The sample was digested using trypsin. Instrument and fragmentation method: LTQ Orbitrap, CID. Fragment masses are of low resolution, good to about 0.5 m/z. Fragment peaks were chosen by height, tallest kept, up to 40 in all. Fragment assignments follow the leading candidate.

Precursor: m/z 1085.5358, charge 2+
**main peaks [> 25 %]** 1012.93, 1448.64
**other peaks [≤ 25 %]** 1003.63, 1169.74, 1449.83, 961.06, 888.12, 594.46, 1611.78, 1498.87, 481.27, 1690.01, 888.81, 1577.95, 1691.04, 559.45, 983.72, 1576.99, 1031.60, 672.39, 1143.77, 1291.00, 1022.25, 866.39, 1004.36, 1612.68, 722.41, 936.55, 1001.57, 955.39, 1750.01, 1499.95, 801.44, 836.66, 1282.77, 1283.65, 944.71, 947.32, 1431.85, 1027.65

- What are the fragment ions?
  1012.93 -> b18++, 1448.64 -> y13+, 1169.74 -> b11+, 1449.83 -> y13+ iso1, 594.46 -> b5+, 1611.78 -> b15+, 1498.87 -> b14+, 481.27 -> b4+, 1690.01 -> y15+, 1577.95 -> y14+ iso1, 1691.04 -> y15+ iso1, 559.45 -> y4+, 983.72 -> y8-H2O+, 1576.99 -> y14+, 672.39 -> y5+, 1143.77 -> y10+, 1612.68 -> b15+ iso1, 722.41 -> b6+, 1001.57 -> y8+, 955.39 -> b17++, 1499.95 -> b14+ iso1, 801.44 -> y6+, 1282.77 -> b12+, 1283.65 -> b12+ iso1, 1431.85 -> y13-NH3+, 1027.65 -> b9+

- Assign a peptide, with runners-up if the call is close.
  {"HLDDLKGTFAALSELHC[Carbamidomethyl]DK": 0.99}

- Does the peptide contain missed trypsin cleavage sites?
  The peptide has 1, after K6.

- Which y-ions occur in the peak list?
  y4, y5, y6, y8, y10, y13, y14 and y15.

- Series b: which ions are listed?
  b4, b5, b6, b9, b11, b12, b14, b15, b17 and b18.

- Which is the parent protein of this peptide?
  Hemoglobin subunit beta (HBB, P02070), residues 76 to 94.